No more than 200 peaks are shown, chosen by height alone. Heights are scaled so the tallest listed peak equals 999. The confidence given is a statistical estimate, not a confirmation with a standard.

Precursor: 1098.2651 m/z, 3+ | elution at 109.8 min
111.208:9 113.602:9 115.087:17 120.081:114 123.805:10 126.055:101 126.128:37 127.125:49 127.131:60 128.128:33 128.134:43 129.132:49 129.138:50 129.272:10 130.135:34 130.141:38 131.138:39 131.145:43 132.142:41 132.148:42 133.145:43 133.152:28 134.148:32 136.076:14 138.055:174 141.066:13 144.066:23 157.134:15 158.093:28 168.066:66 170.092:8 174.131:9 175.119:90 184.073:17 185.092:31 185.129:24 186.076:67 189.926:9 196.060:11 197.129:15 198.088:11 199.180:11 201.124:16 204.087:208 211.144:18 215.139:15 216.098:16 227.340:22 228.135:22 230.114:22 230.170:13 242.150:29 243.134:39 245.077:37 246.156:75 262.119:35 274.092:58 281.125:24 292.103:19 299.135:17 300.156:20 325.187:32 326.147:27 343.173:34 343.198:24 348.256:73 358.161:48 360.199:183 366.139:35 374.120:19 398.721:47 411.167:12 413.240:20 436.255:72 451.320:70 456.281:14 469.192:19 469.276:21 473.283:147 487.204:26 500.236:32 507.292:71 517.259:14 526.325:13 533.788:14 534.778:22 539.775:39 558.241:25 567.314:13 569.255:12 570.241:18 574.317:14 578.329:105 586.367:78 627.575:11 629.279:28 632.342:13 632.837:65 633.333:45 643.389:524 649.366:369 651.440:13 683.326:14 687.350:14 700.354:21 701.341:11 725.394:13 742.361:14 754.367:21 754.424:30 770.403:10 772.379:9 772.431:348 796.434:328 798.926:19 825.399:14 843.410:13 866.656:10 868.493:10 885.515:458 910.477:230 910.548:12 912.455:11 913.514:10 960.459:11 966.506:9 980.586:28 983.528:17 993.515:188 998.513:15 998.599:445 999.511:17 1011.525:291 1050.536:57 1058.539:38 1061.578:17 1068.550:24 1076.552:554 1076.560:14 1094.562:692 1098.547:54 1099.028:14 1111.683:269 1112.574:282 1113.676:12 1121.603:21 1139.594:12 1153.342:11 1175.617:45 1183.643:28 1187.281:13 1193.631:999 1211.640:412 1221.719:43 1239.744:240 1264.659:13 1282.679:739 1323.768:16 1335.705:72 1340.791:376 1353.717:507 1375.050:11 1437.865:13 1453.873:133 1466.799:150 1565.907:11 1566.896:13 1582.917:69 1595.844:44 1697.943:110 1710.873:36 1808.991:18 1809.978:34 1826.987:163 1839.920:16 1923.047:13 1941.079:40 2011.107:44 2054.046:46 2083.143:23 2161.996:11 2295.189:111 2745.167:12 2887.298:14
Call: [+304.2071]-MAAAFNTTVAALEDELTQLILEGLINAR
Chance of being right: 0.99
Could also be: none
Mods: a TMTpro tag on the N-terminus
Chemical formula: C139[13C]7H243N35[15N]2O46S
Backbone bonds with an ion: 27 of 27
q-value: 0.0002
Species: Rattus norvegicus
Order not fixed by the main ion series: none
Explained peaks: y1 175.12; y2 246.16; y3 360.20; y4 473.28; y5 586.37; y6 643.39; y7 772.43; y8 885.52; y9 998.60; y10 1111.68; y11 1239.74; y12 1340.79; y13 1453.87; y14 1582.92; y15 1697.94; y16 1826.99; y18 2011.11; b1 436.26; b2 507.29; b3 578.33; b4 649.37; b5 796.43; b6 910.48; b7 1011.53; b8 1112.57; b9 1211.64; b10 1282.68; b11 1353.72; b12 1466.80; b13 1595.84; b14 1710.87; b15 1839.92; b17 2054.05; b19 2295.19; y1-NH3 158.09; y3-NH3 343.17; y7-H2O 754.42; y8-NH3 868.49; y9-H2O 980.59; y12-NH3 1323.77; y16-H2O 1808.99; y17-NH3 1923.05; y22-NH3^2 1183.64; b7-H2O 993.52; b8-H2O 1094.56; b9-H2O 1193.63; b10-H2O 1264.66; b11-H2O 1335.71; a7 983.53; internal AL-CO 157.13; internal AL 185.13; internal LT-H2O 197.13; internal NT-H2O 198.09; internal TV 201.12; internal LT 215.14; internal NT 216.10; internal IN 228.14; internal TQ 230.11; internal QL 242.15; internal LE 243.13; internal ED 245.08; internal FN 262.12; internal LEG 300.16; internal LTQ-H2O 325.19; internal LTQ 343.20; internal LED 358.16; internal EDE 374.12; internal ILEG 413.24; internal LTQL 456.28; internal LEDE 487.20; immonium F 120.08; reporter 126.13; reporter 127.13; reporter 127.13; reporter 128.13; reporter 128.13; reporter 129.13; reporter 129.14; reporter 130.14; reporter 130.14; reporter 131.14; reporter 131.15; reporter 132.14; reporter 132.15; reporter 133.15; reporter 133.15; reporter 134.15

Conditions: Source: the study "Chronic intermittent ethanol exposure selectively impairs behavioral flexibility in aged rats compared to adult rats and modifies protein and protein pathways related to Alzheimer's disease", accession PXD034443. Organism of origin: Rattus norvegicus. Proteolysis: trypsin. Instrument for these spectra: Q Exactive HF.